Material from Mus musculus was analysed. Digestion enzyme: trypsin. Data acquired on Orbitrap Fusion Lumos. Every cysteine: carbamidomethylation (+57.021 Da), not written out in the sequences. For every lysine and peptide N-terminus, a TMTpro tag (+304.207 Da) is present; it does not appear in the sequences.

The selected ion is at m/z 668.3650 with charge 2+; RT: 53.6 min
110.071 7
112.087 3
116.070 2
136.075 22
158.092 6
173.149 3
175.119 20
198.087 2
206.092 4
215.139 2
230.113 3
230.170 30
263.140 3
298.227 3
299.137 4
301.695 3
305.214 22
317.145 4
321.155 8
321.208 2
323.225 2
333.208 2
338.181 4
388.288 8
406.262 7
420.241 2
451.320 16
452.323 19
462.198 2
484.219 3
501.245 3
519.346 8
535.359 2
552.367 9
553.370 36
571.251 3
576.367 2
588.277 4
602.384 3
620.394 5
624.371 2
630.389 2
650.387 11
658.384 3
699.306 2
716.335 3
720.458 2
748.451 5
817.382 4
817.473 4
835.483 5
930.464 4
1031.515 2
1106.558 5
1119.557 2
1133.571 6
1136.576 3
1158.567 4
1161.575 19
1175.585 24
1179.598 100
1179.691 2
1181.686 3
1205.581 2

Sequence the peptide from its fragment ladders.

Precursor record: m/z 668.3650 | charge 2+ | neutral mass 1334.715 Da.

The y ladder begins at 19.018 (water plus a proton) and is read from the C-terminus:
y1 175.119: +156.101 = R
y2 338.181: +163.062 = Y
y3 501.245: +163.064 = Y
y4 588.277: +87.032 = S
y5 716.335: +128.058 = Q
y6 817.382: +101.047 = T
y7 930.464: +113.082 = L/I
Intact peptide (MH+) less the final y ion: 405.26 = T with the terminal +304.21

b-ion series, N-terminus onward, starting at 1.007 (a proton):
b1 406.262: +405.255 = T with the terminal +304.21
b2 519.346: +113.084 = L/I
b3 620.394: +101.048 = T
b4 748.451: +128.057 = Q
b5 835.483: +87.032 = S
Step from the final b ion to the whole peptide (MH+ - H2O): 482.23 = an unread stretch

Matched to TITQSYYR, 1334.716 Da calc. Caveat: nothing in these steps tells L from I.

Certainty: 99%
Marked peaks: y(1) = 175.119, y(2) = 338.181, y(3) = 501.245, y(4) = 588.277, y(5) = 716.335, y(6) = 817.382, y(7) = 930.464, b(1) = 406.262, b(2) = 519.346, b(3) = 620.394, b(4) = 748.451, b(5) = 835.483, y(1)-NH3 = 158.092, y(2)-NH3 = 321.155, y(3)-NH3 = 484.219, y(4)-NH3 = 571.251, y(5)-NH3 = 699.306, b(3)-H2O = 602.384, b(5)-H2O = 817.473, a(4) = 720.458, int(TQS-H2O) = 299.137, int(TQS) = 317.145, R-NH3 immonium = 112.087, Y immonium = 136.075, whole tag = 305.214